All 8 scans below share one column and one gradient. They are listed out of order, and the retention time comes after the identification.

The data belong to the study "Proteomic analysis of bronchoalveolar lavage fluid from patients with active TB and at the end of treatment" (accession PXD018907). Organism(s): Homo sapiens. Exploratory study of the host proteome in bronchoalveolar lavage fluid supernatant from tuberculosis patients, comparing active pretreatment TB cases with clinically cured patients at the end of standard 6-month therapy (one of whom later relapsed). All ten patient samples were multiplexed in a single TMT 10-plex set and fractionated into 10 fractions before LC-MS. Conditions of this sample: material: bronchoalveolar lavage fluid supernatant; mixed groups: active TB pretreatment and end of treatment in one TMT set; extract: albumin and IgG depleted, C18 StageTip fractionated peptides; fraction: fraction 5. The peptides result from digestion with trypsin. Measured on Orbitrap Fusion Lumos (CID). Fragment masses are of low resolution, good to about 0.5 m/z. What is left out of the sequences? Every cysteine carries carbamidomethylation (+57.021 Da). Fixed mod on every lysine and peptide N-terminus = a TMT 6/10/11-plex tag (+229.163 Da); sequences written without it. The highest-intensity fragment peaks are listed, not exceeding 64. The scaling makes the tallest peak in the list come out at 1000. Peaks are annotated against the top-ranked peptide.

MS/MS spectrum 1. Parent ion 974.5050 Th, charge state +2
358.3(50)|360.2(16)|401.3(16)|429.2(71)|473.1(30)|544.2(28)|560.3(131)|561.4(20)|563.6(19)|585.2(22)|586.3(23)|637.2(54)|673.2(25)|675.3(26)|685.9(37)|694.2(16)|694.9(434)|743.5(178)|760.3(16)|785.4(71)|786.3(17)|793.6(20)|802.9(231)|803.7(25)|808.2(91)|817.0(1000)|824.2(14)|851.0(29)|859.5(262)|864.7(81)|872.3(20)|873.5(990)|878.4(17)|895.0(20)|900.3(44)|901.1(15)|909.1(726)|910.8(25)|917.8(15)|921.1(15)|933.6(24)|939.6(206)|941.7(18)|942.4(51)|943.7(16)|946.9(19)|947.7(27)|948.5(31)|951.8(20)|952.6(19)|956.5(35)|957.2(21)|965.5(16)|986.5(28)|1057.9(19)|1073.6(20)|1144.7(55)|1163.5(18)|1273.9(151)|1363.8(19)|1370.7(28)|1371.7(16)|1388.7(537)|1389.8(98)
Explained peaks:
560.3	y5
675.3	y6 +D
585.2	b3 +AHF
785.4	b5 +SI
986.5	b7 +SN
1073.6	b8 +S
1144.7	b9 +A
1273.9	b10 +E
1388.7	b11 +D
694.9	b11++
743.5	b12++ +P
817.0	b13++ +F
873.5	b14++ +I
909.1	b15++ +A
1370.7	b11-H2O
808.2	b13-H2O++
864.7	b14-H2O++
561.4	y5 isotope
786.3	b5 isotope
1389.8	b11 isotope
Potential peptides:
- AHFSISNSAEDPFIAI [confident, 99%]
Recorded at 93.4 min

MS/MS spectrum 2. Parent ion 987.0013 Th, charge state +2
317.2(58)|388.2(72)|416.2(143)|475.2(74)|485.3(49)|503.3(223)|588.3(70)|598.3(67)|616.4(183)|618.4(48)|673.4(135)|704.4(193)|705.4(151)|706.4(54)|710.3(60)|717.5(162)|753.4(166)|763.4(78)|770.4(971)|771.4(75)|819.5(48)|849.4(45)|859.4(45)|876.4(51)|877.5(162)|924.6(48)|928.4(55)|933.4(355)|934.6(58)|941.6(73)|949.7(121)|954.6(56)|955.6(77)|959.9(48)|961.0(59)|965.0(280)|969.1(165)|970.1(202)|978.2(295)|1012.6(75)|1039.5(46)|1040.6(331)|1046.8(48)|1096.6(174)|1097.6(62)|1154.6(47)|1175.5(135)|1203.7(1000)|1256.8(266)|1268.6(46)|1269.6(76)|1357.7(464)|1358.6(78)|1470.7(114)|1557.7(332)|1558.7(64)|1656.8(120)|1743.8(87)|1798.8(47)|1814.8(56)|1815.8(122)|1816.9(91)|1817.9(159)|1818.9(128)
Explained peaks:
475.2	y4
673.4	y6 +PT
770.4	y7 +P
933.4	y8 +Y
1096.6	y9 +Y
1256.8	y10 +C
1357.7	y11 +T
1470.7	y12 +I
1557.7	y13 +S
1656.8	y14 +V
317.2	b1 +S
416.2	b2 +V
503.3	b3 +S
616.4	b4 +I
717.5	b5 +T
877.5	b6 +C
1040.6	b7 +Y
1203.7	b8 +Y
1798.8	b14
753.4	y7-NH3
485.3	b3-H2O
598.3	b4-H2O
859.4	b6-H2O
588.3	a4
849.4	a6
1012.6	a7
1175.5	a8
978.2	prec-H2O++
771.4	y7 isotope
934.6	y8 isotope
1097.6	y9 isotope
1358.6	y11 isotope
1558.7	y13 isotope
Potential peptides:
- SVSITCYYPPTSVNR [confident, 99%]
Recorded at 71.2 min

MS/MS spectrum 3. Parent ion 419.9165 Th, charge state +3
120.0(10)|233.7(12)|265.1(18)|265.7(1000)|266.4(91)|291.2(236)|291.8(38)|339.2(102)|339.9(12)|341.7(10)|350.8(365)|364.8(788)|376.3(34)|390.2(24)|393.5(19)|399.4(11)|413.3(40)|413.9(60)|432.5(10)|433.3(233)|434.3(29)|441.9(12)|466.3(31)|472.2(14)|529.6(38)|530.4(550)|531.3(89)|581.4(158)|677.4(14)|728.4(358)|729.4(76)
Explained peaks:
376.3	y1 +K
433.3	y2 +G
530.4	y3 +P
265.7	y3++
677.4	y4 +F
339.2	y4++
466.3	b2 +VH
581.4	b3 +D
291.2	b3++
728.4	b4 +F
364.8	b4++
413.3	b5++ +P
434.3	y2 isotope
531.3	y3 isotope
729.4	b4 isotope
Potential peptides:
- VHDFPGK [confident, 99%]
Recorded at 45.5 min

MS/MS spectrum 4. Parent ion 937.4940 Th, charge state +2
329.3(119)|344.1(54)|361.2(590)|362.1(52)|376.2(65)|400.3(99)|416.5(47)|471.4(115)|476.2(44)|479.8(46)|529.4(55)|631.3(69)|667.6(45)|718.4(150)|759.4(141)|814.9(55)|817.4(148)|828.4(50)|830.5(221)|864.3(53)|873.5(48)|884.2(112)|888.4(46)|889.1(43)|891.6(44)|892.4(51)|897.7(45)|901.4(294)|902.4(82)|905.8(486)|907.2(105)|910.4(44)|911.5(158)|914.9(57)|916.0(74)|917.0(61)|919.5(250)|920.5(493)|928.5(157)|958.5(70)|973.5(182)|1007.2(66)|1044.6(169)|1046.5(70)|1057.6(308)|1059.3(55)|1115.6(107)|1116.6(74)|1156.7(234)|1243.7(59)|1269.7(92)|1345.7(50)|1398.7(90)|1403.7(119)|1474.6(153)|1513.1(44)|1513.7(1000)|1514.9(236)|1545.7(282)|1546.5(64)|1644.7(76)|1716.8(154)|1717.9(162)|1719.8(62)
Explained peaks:
361.2	y2 +WR
476.2	y3 +D
718.4	y5 +IE
817.4	y6 +V
973.5	y8 +GV
1044.6	y9 +A
1115.6	y10 +A
1243.7	y11 +Q
1403.7	y12 +C
1474.6	y13 +A
1545.7	y14 +A
329.3	b1 +V
400.3	b2 +A
471.4	b3 +A
631.3	b4 +C
759.4	b5 +Q
830.5	b6 +A
901.4	b7 +A
958.5	b8 +G
1057.6	b9 +V
1156.7	b10 +V
1269.7	b11 +I
1398.7	b12 +E
1513.7	b13 +D
344.1	y2-NH3
873.5	a7
928.5	prec-H2O++
362.1	y2 isotope
902.4	b7 isotope
1116.6	y10 isotope
1514.9	b13 isotope
1546.5	y14 isotope
Potential peptides:
- VAACQAAGVVIEDWR [confident, 99%]
Recorded at 82.2 min

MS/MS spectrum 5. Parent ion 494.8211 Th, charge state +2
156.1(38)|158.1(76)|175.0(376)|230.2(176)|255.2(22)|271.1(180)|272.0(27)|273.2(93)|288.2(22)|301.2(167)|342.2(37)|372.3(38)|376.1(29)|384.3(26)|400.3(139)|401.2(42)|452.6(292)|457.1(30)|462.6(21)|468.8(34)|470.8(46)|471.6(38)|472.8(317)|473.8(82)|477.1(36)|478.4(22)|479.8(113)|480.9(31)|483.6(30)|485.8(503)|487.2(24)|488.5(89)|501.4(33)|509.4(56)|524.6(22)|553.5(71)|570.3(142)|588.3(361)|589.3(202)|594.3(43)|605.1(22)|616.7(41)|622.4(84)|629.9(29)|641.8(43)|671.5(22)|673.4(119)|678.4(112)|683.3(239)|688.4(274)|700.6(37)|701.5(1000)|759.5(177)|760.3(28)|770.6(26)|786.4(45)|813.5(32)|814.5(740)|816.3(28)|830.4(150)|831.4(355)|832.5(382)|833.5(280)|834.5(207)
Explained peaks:
175.0	y1 +R
288.2	y2 +L
589.3	y5 +TSI
688.4	y6 +V
301.2	b1 +A
400.3	b2 +V
501.4	b3 +T
588.3	b4 +S
701.5	b5 +I
814.5	b6 +L
158.1	y1-NH3
271.1	y2-NH3
384.3	y3-NH3
671.5	y6-NH3
570.3	b4-H2O
683.3	b5-H2O
273.2	a1
372.3	a2
673.4	a5
485.8	prec-H2O++
Potential peptides:
- AVTSILR [confident, 99%]
Recorded at 58.5 min

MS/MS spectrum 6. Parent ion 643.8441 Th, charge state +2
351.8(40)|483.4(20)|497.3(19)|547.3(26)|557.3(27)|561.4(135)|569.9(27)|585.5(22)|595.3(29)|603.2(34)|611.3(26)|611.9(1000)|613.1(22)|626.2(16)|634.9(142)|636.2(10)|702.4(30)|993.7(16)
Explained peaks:
585.5	y5
702.4	b2 +KD
993.7	b5 +SGF
561.4	b6++ +Q
634.9	prec-H2O++
Potential peptides:
- KDSGFQM[Oxidation] [confident, 98%]
Recorded at 42.6 min

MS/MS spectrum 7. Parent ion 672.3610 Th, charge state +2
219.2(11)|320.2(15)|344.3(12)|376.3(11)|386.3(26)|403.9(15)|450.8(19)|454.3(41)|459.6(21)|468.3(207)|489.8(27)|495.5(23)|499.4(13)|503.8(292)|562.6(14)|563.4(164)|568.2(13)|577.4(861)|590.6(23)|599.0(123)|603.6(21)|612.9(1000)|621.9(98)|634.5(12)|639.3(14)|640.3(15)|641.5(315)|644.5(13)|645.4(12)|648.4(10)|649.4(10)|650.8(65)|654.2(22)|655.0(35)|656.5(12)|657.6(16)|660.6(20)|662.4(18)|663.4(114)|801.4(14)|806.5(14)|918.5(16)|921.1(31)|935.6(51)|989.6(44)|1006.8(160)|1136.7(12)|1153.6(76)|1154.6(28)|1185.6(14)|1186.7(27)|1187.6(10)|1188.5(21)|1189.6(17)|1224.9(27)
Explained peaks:
386.3	b1 +R
935.6	b6
468.3	b6++
1006.8	b7 +A
503.8	b7++
1153.6	b8 +F
577.4	b8++
1224.9	b9 +A
612.9	b9++
989.6	b7-NH3
663.4	prec-H2O++
1154.6	b8 isotope
Potential peptides:
- RLYGSEAFAT [confident, 99%]
Recorded at 59.8 min

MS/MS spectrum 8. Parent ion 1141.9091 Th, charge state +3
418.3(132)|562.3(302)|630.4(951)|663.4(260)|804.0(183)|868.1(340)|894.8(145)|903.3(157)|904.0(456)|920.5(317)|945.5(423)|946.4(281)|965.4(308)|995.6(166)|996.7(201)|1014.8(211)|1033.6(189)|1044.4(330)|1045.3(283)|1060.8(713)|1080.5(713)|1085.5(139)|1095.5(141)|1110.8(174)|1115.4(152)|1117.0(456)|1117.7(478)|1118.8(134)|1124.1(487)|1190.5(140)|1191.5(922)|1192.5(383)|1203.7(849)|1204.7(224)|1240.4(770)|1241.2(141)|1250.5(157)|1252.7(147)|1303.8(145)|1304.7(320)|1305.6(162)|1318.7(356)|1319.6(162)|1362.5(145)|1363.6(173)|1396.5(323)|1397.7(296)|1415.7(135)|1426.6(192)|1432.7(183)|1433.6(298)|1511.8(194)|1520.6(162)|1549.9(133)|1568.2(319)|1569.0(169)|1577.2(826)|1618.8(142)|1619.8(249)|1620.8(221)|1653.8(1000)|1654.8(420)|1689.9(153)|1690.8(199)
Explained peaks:
945.5	y8
1044.4	y9 +V
1191.5	y10 +F
1304.7	y11 +L
1432.7	y12 +Q
1618.8	y13 +W
1689.9	y14 +A
1014.8	y17++ +PIQ
995.6	b8
562.3	b9++ +Q
1252.7	b10 +E
1396.5	b12 +GS
804.0	b14++ +PI
868.1	b15++ +Q
903.3	b16++ +A
996.7	b17++ +W
1060.8	b18++ +Q
1117.0	b19++ +L
1190.5	b20++ +F
1240.4	b21++ +V
1426.6	b24++ +NEE
1520.6	b26++ +ST
1577.2	b27++ +I
1095.5	a9
946.4	y8 isotope
1192.5	y10 isotope
1305.6	y11 isotope
1397.7	b12 isotope
1690.8	y14 isotope
Potential peptides:
- GAHSDGQLQEGSPIQAWQLFVNEESTIPR [confident, 99%]
Recorded at 99.5 min